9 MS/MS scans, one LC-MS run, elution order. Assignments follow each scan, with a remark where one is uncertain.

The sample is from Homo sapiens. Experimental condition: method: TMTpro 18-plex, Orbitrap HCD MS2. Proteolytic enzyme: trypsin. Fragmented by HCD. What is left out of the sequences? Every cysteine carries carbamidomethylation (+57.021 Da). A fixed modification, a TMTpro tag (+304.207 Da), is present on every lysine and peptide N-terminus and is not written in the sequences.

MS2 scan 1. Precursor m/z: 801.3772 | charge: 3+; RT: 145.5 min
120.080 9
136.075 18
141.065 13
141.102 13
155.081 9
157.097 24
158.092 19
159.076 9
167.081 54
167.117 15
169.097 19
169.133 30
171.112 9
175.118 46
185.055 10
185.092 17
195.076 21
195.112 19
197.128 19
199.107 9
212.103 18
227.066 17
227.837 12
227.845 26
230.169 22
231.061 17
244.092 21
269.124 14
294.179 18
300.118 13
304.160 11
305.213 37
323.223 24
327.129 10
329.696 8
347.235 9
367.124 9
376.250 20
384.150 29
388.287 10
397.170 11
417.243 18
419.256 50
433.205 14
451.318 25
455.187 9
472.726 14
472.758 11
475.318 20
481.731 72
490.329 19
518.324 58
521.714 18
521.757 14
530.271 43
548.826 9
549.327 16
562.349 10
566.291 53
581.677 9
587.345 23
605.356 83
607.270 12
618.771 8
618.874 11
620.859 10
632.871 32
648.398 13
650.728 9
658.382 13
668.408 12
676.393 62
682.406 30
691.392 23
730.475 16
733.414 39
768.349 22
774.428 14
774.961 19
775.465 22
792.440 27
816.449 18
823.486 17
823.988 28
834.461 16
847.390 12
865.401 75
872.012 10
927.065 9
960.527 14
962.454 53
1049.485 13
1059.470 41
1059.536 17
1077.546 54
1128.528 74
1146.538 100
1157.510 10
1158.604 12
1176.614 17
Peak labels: imm. Y at 136.075, SA-18 internal at 141.065, PS-28 internal at 157.097, y1-17 at 158.092, SA internal at 159.076, PS-18 internal at 167.081, PP-28 internal at 167.117, VP-28 internal at 169.133, y1 at 175.118, PS internal at 185.092, PP internal at 195.112, VP internal at 197.128, QD internal at 244.092, PSD internal at 300.118, y2 at 304.160, tag ion at 305.213, PPSD internal at 397.170, b1 at 419.256, y7^2+ at 433.205, y8-18^2+ at 472.726, y8^2+ at 481.731, a2 at 490.329, b2 at 518.324, y4 at 566.291, b3-18 at 587.345, b3 at 605.356, a4 at 648.398, b4-18 at 658.382, b4 at 676.393, b5 at 733.414, y6 at 768.349, b6-98 at 816.449, y7-18 at 847.390, y7 at 865.401, y8 at 962.454, y9 at 1049.485, b8-98 at 1059.536, y10-18 at 1128.528, y10 at 1146.538, b8 at 1157.510, b9-98 at 1158.604
Top hit: NVSAGT[+79.9663]QDVPSPPSDYVER (0.85) or NVSAGTQDVPS[+79.9663]PPSDYVER (0.10)
Precursor error: -1.1 ppm
Source protein: Occludin (OCLN, Q16625)
Order not shown by the fragments: T6-D8, S14-D15, Y16-V17

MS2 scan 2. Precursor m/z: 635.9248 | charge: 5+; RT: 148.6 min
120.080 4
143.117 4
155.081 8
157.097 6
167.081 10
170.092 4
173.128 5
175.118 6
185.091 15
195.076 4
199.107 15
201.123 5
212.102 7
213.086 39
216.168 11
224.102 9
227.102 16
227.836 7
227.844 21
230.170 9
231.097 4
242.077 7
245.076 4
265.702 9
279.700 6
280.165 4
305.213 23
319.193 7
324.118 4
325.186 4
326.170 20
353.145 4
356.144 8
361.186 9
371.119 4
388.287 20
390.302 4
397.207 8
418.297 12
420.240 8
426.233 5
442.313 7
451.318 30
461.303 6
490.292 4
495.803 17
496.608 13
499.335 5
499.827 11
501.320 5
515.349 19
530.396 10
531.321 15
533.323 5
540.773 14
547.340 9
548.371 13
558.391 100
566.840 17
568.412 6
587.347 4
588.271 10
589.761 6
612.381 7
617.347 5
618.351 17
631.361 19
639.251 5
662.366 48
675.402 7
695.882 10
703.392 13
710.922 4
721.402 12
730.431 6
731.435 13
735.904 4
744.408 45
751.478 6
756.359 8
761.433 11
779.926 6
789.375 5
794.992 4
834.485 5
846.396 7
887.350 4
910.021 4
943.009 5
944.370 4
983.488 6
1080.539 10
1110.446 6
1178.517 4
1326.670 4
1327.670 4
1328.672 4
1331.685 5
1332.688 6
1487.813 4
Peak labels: tag ion at 305.213, b1 at 420.240, y2^2+ at 442.313, y1 at 451.318, y3^2+ at 499.335, b2 at 533.323, y5^2+ at 612.381, y7-98^2+ at 675.402, y6^2+ at 695.882, b4-18 at 703.392, y8-98^2+ at 710.922, b4 at 721.402, b5 at 834.485
Top hit: DLTSLETTSEM[+15.9949]EAGS[+79.9663]PENKK (0.90)
Precursor error: +1.6 ppm
Source protein: Terminal uridylyltransferase 7 (TUT7, Q5VYS8)
Order not shown by the fragments: T3-S4, E6-G14, P16-E17

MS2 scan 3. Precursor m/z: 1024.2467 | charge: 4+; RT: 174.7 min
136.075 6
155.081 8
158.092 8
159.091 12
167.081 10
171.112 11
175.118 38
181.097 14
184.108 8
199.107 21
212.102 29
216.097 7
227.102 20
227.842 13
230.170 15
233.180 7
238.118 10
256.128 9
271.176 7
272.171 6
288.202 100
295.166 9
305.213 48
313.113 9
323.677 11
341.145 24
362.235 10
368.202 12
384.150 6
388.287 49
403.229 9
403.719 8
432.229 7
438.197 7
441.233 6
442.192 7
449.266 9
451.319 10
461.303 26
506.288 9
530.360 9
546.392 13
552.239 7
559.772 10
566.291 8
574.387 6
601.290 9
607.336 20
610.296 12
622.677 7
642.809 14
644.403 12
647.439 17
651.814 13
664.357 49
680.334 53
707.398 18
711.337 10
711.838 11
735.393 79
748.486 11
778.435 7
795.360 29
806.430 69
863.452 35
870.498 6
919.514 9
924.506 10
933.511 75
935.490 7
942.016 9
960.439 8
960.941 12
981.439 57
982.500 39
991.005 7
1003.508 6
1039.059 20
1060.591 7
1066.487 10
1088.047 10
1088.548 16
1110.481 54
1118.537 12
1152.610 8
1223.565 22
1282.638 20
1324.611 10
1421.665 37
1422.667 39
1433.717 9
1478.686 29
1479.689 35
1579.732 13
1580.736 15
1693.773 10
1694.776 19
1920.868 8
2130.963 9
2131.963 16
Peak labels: imm. Y at 136.075, GP internal at 155.081, y1-17 at 158.092, imm. W at 159.091, PT-28 internal at 171.112, y1 at 175.118, PT-18 internal at 181.097, PN-28 internal at 184.108, PT internal at 199.107, PN internal at 212.102, NT internal at 216.097, PE internal at 227.102, TGP-18 internal at 238.118, TGP internal at 256.128, y2-17 at 271.176, y2 at 288.202, tag ion at 305.213, NPE internal at 341.145, b1 at 362.235, y3 at 403.229, PNPE internal at 438.197, PTLE internal at 441.233, PENT internal at 442.192, b2 at 449.266, b3 at 506.288, KP internal at 530.360, IK internal at 546.392, PNPEN internal at 552.239, y4 at 566.291, b4 at 607.336, KPN internal at 644.403, TIK internal at 647.439, b5 at 664.357, y5 at 680.334, a6 at 707.398, y11^2+ at 711.337, y11^2+ M+1 at 711.838, b6 at 735.393, TTIK internal at 748.486, a7 at 778.435, y6 at 795.360, b7 at 806.430, b8 at 863.452, b15-98^2+ at 933.511, y16^2+ at 960.439, y16^2+ M+1 at 960.941, y7 at 981.439, b15^2+ at 982.500, b10-98 at 1003.508, b17-98^2+ at 1039.059, b17^2+ at 1088.047, b17^2+ M+1 at 1088.548, y8 at 1110.481, b11-98 at 1118.537, y9 at 1223.565, y10 at 1324.611, y11 at 1421.665, y11 M+1 at 1422.667, b14-98 at 1433.717, y12 at 1478.686, y12 M+1 at 1479.689, y13 at 1579.732, y24^2+ at 1580.736, y14 at 1693.773, y14 M+1 at 1694.776, y18 at 2130.963, y18 M+1 at 2131.963
Top hit: GSGTGAAGAS[+79.9663]DTTIKPNPENTGPTLEWDNYDLR (0.90) or GSGTGAAGASDT[+79.9663]TIKPNPENTGPTLEWDNYDLR (0.05)
Precursor error: +0.3 ppm
Order not shown by the fragments: S10-K15, P16-N17, P18-E19

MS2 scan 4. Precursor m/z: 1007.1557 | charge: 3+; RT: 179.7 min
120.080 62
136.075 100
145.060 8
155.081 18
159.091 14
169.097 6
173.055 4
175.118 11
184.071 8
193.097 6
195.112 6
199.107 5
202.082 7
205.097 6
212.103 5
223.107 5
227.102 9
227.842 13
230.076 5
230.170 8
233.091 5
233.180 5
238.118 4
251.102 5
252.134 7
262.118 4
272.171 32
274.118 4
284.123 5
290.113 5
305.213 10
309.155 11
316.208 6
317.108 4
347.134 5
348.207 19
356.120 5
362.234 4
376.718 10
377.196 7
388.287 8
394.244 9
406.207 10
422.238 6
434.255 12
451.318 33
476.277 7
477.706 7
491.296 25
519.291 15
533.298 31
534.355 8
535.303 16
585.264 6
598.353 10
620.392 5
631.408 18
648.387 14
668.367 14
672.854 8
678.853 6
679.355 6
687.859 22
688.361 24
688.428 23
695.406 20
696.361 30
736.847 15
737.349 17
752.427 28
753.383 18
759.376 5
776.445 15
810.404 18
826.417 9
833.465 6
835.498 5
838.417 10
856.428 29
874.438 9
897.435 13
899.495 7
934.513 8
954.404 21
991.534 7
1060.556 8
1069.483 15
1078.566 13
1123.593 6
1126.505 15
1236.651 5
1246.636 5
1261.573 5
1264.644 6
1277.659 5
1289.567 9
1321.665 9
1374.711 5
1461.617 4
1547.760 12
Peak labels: imm. Y at 136.075, imm. W at 159.091, y1 at 175.118, GPG internal at 212.103, PPG internal at 252.134, y2 at 272.171, GPE internal at 284.123, tag ion at 305.213, PGPG internal at 309.155, PPGPG internal at 406.207, PGPGI internal at 422.238, b1 at 434.255, y8^2+ at 477.706, PPGPGI internal at 519.291, b2 at 535.303, a3 at 620.392, b3 at 648.387, y14-98^2+ at 687.859, y14-98^2+ M+1 at 688.361, y14^2+ at 736.847, y14^2+ M+1 at 737.349, y7-98 at 759.376, b4 at 776.445, b5 at 833.465, y8-98 at 856.428, b6 at 934.513, y8 at 954.404, b7 at 991.534, b8-18 at 1060.556, b8 at 1078.566, y11-98 at 1123.593, a9 at 1236.651, b9-18 at 1246.636, b9 at 1264.644, y13-98 at 1277.659, b10 at 1321.665, y14-98 at 1374.711, b12 at 1547.760
Top hit: ETIQGTGSWGPEPPGPGIPPAYSS[+79.9663]PR (0.75) or ETIQGTGSWGPEPPGPGIPPAYS[+79.9663]SPR (0.25)
Source protein: Sentrin-specific protease 3 (SENP3, Q9H4L4)

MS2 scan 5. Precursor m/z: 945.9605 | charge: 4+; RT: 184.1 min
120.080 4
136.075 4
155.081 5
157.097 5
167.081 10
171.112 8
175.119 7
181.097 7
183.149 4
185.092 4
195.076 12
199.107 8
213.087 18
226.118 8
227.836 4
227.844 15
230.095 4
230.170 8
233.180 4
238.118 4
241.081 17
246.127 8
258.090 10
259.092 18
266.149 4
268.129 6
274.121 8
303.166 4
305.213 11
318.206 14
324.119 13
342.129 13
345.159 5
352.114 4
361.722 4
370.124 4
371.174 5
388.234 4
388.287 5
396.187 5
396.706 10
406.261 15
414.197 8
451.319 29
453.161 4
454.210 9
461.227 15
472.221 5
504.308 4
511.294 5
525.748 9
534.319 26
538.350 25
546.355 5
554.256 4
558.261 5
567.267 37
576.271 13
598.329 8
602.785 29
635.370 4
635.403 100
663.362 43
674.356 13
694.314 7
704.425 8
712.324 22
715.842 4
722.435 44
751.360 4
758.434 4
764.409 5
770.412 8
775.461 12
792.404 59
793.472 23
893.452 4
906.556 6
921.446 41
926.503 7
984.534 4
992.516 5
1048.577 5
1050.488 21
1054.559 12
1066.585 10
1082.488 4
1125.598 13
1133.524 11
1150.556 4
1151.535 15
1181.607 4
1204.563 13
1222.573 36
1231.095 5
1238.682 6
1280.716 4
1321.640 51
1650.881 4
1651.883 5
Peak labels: SP-28 internal at 157.097, SP-18 internal at 167.081, AV internal at 171.112, PT-18 internal at 181.097, SP internal at 185.092, PT internal at 199.107, PC-28 internal at 230.095, EE-18 internal at 241.081, CL-28 internal at 246.127, PC internal at 258.090, EE internal at 259.092, CL internal at 274.121, tag ion at 305.213, y3^2+ at 318.206, CLA internal at 345.159, y4^2+ at 361.722, PCL internal at 371.174, y5-18^2+ at 388.234, b1 at 406.261, PTSQ internal at 414.197, y1 at 451.319, PCLT internal at 472.221, b2 at 534.319, y2 at 538.350, a3 at 635.370, y3 at 635.403, b3 at 663.362, y4-18 at 704.425, y4 at 722.435, a4 at 764.409, y5-18 at 775.461, b4 at 792.404, y5 at 793.472, a5 at 893.452, y6 at 906.556, b5 at 921.446, y7-18 at 1048.577, b6 at 1050.488, y7 at 1066.585, b7-18 at 1133.524, b7 at 1151.535, y20-98^2+ at 1181.607, b8-18 at 1204.563, b8 at 1222.573, y9 at 1280.716, b9 at 1321.640, y12 at 1650.881, y12 M+1 at 1651.883
Top hit: TQEEEETAVPTSQGTGT[+79.9663]PCLTLCLASPSK (0.40) or TQEEEETAVPTS[+79.9663]QGTGTPCLTLCLASPSK (0.30) or TQEEEETAVPT[+79.9663]SQGTGTPCLTLCLASPSK (0.15) or TQEEEETAVPTSQGT[+79.9663]GTPCLTLCLASPSK (0.10)
Source protein: LINE-1 type transposase domain-containing protein 1 (L1TD1, Q5T7N2)

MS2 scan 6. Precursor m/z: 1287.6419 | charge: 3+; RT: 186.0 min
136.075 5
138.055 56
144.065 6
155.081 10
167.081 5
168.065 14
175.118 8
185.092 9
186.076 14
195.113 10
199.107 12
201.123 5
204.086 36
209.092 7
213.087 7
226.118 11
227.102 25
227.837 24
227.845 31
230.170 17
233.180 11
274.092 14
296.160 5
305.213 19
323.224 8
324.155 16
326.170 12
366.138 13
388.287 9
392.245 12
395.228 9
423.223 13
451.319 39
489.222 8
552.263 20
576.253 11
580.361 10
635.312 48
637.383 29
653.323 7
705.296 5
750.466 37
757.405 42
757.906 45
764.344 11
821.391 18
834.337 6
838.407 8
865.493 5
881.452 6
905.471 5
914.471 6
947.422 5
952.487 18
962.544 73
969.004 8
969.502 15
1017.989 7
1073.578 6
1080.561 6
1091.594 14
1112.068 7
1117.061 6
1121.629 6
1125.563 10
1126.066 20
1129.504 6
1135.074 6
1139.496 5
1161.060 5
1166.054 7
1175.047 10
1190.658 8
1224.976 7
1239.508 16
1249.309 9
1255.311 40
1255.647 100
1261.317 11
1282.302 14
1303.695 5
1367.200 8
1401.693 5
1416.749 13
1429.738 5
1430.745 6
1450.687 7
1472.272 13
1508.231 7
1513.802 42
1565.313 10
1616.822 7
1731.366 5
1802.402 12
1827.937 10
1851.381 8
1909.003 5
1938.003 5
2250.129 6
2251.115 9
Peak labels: tag ion at 305.213, EPP internal at 324.155, PEV internal at 326.170, b1 at 392.245, PPEV internal at 423.223, y1 at 451.319, PPEVE internal at 552.263, y2 at 580.361, b3-98 at 635.312, y3 at 637.383, PEIANQ internal at 653.323, a3 at 705.296, y4 at 750.466, y11^2+ at 757.405, y11^2+ M+1 at 757.906, b4-98 at 821.391, y5 at 865.493, y6 at 962.544, b14-98^2+ at 969.004, b14-98^2+ M+1 at 969.502, b14^2+ at 1017.989, y7-18 at 1073.578, y7 at 1091.594, b17-98^2+ at 1125.563, b17-98^2+ M+1 at 1126.066, b6 at 1129.504, y8 at 1190.658, y10 at 1416.749, y11 at 1513.802, b17-98 at 2250.129, b17-98 M+1 at 2251.115
Top hit: SCT[+79.9663]WPLPRPEIANQPSEPPEVEPDLGEK (0.98)
Precursor error: +1.3 ppm
Source protein: Forkhead box protein O4 (FOXO4, P98177)
Order not shown by the fragments: C2-L6, P7-Q14, P15-E17, P19-E20

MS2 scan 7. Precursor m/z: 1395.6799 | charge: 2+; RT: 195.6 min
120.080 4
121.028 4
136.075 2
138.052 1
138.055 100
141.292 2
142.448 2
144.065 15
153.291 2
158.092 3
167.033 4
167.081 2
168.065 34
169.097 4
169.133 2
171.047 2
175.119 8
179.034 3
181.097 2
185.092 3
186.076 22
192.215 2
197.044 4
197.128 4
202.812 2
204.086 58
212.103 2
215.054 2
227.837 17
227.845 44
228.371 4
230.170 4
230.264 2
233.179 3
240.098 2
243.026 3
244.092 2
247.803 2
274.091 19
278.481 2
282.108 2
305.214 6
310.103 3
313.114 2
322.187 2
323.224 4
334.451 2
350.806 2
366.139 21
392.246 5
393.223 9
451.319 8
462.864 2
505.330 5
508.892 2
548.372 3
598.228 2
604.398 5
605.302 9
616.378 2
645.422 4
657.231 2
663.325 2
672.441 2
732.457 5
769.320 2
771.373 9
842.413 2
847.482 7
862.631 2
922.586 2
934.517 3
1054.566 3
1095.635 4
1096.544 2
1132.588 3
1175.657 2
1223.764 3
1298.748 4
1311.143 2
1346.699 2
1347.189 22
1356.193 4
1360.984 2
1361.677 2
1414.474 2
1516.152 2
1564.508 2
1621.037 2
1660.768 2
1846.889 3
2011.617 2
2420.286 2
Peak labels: imm. F at 120.080, y1-17 at 158.092, y1 at 175.119, tag ion at 305.214, y2 at 322.187, b1 at 392.246, y3 at 393.223, b2 at 505.330, b3 at 604.398, y5 at 605.302, b4 at 732.457, y7-98 at 771.373, y8-98 at 842.413, b5 at 847.482, b6 at 934.517, y10-98 at 1054.566, prec-98^2+ at 1346.699
Top hit: SLVQDSLSTNSSDLVAPS[+79.9663]PDAFR (0.85) or something unlisted (0.15)
Precursor error: +0.3 ppm
Source protein: TP53-binding protein 1 (TP53BP1, Q12888)
Order not shown by the fragments: L7-S18, P19-D20

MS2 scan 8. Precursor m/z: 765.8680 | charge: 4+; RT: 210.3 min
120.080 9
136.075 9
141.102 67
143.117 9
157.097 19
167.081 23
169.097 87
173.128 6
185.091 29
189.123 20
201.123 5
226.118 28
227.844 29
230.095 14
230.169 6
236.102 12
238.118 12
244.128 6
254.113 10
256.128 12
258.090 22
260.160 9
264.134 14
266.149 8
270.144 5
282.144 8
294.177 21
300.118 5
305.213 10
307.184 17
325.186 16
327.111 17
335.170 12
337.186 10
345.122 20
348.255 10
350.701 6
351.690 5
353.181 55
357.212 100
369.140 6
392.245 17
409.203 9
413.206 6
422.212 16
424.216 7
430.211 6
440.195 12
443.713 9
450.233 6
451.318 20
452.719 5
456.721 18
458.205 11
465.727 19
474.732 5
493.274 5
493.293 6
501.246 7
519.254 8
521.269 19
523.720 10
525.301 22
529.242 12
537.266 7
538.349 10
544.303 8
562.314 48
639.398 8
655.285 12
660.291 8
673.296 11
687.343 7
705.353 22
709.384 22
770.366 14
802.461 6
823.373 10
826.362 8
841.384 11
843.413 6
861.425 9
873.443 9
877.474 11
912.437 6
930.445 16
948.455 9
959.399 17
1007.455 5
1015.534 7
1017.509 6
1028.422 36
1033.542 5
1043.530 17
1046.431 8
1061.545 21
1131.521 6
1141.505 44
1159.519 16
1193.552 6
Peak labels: y2 at 189.123, PAG internal at 226.118, SPA-18 internal at 238.118, SPA internal at 256.128, y3 at 260.160, PSP-18 internal at 264.134, PAP internal at 266.149, PSP internal at 282.144, PSD internal at 300.118, tag ion at 305.213, PCS-18 internal at 327.111, PAPA internal at 337.186, PCS internal at 345.122, SPAP internal at 353.181, y4 at 357.212, b1 at 392.245, PAPSP internal at 450.233, SLPC internal at 458.205, b2 at 493.293, PAPSPA internal at 521.269, y6 at 525.301, PCSLA internal at 529.242, PSPAPS internal at 537.266, b3-98 at 562.314, b3 at 660.291, y8 at 709.384, b5-18 at 826.362, b6-98 at 861.425, y10 at 877.474, b7-98 at 948.455, b6 at 959.399, b7-18 at 1028.422, b7 at 1046.431, a8 at 1131.521, b8-18 at 1141.505, b8 at 1159.519
Top hit: STS[+79.9663]PSDSLPCSLAGSPAPSPAPSPAPAGL (0.90)
Precursor error: -1.8 ppm
Source protein: Krueppel-like factor 16 (KLF16, Q9BXK1)
Order not shown by the fragments: P4-D6, P9-S19, P20-A21, P22-S23, P24-A25, G28-L29

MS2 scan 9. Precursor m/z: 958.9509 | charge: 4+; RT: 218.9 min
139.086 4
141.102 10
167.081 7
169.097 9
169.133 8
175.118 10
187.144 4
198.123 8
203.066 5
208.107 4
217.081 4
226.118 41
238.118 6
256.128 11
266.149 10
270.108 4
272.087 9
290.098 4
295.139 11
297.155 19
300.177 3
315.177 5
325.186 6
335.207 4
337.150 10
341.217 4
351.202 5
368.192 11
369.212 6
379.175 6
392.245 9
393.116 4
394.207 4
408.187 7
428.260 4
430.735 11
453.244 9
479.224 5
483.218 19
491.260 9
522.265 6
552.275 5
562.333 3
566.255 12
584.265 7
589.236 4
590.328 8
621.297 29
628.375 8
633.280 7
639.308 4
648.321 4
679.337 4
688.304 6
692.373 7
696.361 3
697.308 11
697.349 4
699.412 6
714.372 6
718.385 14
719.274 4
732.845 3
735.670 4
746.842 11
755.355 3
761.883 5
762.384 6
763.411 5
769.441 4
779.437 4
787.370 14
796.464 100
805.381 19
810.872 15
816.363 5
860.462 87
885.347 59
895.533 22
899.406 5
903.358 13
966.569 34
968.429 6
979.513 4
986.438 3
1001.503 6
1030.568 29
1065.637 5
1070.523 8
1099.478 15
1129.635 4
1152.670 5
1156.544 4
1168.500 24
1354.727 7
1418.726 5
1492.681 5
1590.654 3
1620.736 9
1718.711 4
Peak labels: y1 at 175.118, y4-17^2+ at 238.118, PAS internal at 256.128, SDS-18 internal at 272.087, SDS internal at 290.098, PQA internal at 297.155, y3-64 at 315.177, PQV internal at 325.186, PQAA internal at 368.192, PASL internal at 369.212, y3 at 379.175, b1 at 392.245, S[+79.9663]PQ internal at 393.116, y4-64 at 428.260, y8^2+ at 430.735, PQVQ internal at 453.244, PQAAD internal at 483.218, b2 at 552.275, PQAADT internal at 584.265, PVS[+79.9663]PQ internal at 589.236, b3-98 at 621.297, y6-64 at 628.375, PVS[+79.9663]PQV internal at 688.304, y6 at 692.373, y7-64 at 699.412, b3 at 719.274, y7 at 763.411, y8-64 at 796.464, b5-98 at 805.381, y8 at 860.462, b5-18 at 885.347, y9-64 at 895.533, b5 at 903.358, y10-64 at 966.569, b7-98 at 1001.503, y10 at 1030.568, y11-64 at 1065.637, b7 at 1099.478, y11 at 1129.635, y12-64 at 1152.670, b8-98 at 1168.500, y14-64 at 1354.727, y14 at 1418.726, b11-98 at 1492.681, b11 at 1590.654, b12-98 at 1620.736, b12 at 1718.711
Top hit: SCS[+79.9663]PSPVS[+79.9663]PQVQPQAADTISDSVAVPASLLGM[+15.9949]R (0.98)
Precursor error: -1.1 ppm
Source protein: Anillin (ANLN, Q9NQW6)
Order not shown by the fragments: P4-S5, P6-V7, S8-V11, P13-I19, S20-S22, A24-V25, S28-L30, G31-M32